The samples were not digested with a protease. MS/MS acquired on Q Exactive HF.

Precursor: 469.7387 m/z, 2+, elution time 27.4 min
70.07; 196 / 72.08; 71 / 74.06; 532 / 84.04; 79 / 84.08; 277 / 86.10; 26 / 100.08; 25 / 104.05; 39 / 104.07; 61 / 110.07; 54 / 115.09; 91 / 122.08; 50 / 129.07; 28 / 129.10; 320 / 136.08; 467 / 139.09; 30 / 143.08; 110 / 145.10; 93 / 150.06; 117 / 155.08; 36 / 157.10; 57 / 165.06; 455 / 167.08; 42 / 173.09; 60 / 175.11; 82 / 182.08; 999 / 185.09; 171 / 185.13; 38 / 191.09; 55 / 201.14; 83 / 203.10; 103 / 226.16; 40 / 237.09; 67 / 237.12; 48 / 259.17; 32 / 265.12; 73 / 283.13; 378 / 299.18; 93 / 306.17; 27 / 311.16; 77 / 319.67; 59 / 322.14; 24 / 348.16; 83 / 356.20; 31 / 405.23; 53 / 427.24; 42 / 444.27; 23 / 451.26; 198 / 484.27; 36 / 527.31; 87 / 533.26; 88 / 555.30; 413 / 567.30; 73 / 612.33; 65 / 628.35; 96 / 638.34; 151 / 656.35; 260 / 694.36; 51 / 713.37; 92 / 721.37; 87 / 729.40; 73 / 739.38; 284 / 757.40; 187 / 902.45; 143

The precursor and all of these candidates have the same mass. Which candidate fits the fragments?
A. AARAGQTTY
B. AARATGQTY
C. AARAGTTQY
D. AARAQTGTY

A

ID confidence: 0.99
Annotated peaks:
- Imm-T, 74.06
- Imm-Q-NH3, 84.04
- a2+, 115.09
- int. AG, 129.07
- Imm-Y, 136.08
- b2+, 143.08
- int. TT-CO, 175.11
- y1+, 182.08
- int. TT-H2O, 185.09
- int. TT, 203.10
- y2-H2O+, 265.12
- y2+, 283.13
- b3+, 299.18
- b7-H2O++, 319.67
- b5+, 427.24
- a6+, 527.31
- b6+, 555.30
- a7+, 628.35
- b7-H2O+, 638.34
- b7+, 656.35
- a8+, 729.40
- b8-H2O+, 739.38
- b8+, 757.40